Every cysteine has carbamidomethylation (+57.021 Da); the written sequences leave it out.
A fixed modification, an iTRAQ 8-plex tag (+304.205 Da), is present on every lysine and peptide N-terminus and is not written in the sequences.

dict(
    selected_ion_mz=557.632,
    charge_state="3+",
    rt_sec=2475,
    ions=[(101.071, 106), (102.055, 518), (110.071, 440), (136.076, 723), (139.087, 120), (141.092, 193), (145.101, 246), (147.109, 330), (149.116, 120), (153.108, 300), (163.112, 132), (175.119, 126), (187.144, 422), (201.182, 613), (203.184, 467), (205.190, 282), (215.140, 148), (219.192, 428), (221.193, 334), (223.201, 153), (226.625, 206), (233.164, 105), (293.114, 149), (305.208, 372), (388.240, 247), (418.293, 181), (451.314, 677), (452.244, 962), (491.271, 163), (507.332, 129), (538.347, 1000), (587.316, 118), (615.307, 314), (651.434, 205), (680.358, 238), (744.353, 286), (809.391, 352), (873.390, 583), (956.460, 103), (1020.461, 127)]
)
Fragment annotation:
451.314,y1
538.347,y2
651.434,y3
452.244,b1
615.307,b2
744.353,b3
873.390,b4
1020.461,b5
809.391,b4-64
956.460,b5-64
587.316,a2
102.055,imm(E)
136.076,imm(Y)
Peptide matches:
* M(+15.99)YEEFLSK: 0.99
Modified residues: oxidation on M1
Molecular formula: C62[13C]14H119N15[15N]2O22S
Monoisotopic mass: 1669.8847 Da
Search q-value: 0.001
Observed mass: 1669.874 Da

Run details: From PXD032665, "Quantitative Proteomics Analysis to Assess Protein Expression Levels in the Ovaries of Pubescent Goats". Derived from Capra hircus. Sample conditions: strain: Anhui white goat; material: ovary; itraq mix: prepubertal and pubertal ovaries. Digested with trypsin. The peptides were measured on Q Exactive HF.